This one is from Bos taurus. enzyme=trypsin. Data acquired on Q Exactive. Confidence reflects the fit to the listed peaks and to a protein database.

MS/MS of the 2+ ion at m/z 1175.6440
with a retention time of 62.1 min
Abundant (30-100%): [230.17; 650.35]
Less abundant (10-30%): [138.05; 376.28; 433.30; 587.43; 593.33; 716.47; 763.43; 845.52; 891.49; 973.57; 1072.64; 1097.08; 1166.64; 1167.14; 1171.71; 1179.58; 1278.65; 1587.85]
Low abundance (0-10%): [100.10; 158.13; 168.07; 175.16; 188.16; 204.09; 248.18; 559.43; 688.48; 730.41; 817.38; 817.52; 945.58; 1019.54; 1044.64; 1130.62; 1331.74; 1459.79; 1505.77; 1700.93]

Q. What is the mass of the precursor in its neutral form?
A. Evaluating 2 × (m/z − 1.00728) gives 2349.273 Da.

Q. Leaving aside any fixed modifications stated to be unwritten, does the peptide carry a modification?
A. Yes. Mods: a TMT 6/10/11-plex tag on the N-terminus, a TMT 6/10/11-plex tag on K1, carbamidomethylation on C7, carbamidomethylation on C12 and a TMT 6/10/11-plex tag on K14.

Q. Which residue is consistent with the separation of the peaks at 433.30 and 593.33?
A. The difference is 160.03, which corresponds to cysteine (C) with carbamidomethylation, residue mass 160.03.

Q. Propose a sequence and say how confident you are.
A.
1. [TMT6plex]-K[TMT6plex]EEQVVC[Carbamidomethyl]QQLGC[Carbamidomethyl]GK[TMT6plex]: 0.99

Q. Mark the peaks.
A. 230.17 = cleaved tag, 376.28 = y1, 433.30 = y2, 559.43 = a1, 587.43 = b1, 593.33 = y3, 650.35 = y4, 688.48 = a2, 716.47 = b2, 730.41 = b8(2+), 763.43 = y5, 817.52 = a3, 845.52 = b3, 891.49 = y6, 945.58 = a4, 973.57 = b4, 1019.54 = y7, 1044.64 = a5, 1072.64 = b5, 1166.64 = prec-H2O(2+), 1167.14 = prec-NH3(2+), 1171.71 = b6, 1179.58 = y8, 1278.65 = y9, 1331.74 = b7, 1459.79 = b8, 1505.77 = y11, 1587.85 = b9, 1700.93 = b10

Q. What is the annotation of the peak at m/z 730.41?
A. The peak at m/z 730.41 belongs to b8(2+), i.e. the first 8 residues (KEEQVVCQ), charge 2+.

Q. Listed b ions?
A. b1, b2, b3, b4, b5, b6, b7, b8, b9 and b10.

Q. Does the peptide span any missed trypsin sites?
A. 1; cleavage was missed after K1.